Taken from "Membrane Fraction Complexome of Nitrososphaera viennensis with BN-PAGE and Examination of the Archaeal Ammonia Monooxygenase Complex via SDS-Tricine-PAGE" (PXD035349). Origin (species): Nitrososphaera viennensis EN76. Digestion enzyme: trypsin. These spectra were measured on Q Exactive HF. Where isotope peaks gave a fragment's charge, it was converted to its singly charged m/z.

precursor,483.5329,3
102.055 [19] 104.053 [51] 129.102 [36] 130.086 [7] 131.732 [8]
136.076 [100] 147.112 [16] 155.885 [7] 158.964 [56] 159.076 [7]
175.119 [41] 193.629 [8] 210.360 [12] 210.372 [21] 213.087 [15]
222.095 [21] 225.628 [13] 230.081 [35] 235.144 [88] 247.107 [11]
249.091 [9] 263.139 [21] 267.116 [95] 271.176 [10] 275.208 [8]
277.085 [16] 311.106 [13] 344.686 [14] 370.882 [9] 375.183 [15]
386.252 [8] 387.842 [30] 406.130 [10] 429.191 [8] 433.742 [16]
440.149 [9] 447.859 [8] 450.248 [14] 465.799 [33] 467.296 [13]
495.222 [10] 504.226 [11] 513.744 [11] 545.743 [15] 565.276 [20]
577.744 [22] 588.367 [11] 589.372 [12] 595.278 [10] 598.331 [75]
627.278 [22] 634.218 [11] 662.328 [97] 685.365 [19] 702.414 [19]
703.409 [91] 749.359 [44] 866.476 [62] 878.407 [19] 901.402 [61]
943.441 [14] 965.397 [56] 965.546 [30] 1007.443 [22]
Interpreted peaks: {"immonium E": 102.055, "immonium M": 104.053, "immonium Y": 136.076, "y1+": 175.119, "y3-CH4SO++": 193.629, "y3++": 225.628, "a2+": 267.116, "y6++": 375.183, "y3-CH4SO+": 386.252, "internal M(+15.99)EE": 406.130, "internal YM(+15.99)E": 440.149, "y3+": 450.248, "y8-H2O++": 495.222, "y8++": 504.226, "y9-CH4SO++": 545.743, "y4+": 565.276, "y9++": 577.744, "y5-CH4SO+": 598.331, "y5+": 662.328, "y6-CH4SO+": 685.365, "y6+": 749.359, "y7+": 878.407, "y8-CH4SO+": 943.441, "y8+": 1007.443}
Interpretation: MYM(+15.99)EESPDM(+15.99)KR (0.50); else M(+15.99)YMEESPDM(+15.99)KR (0.45)
Too few site-determining ions to place the modification firmly.
Species: Nitrososphaera viennensis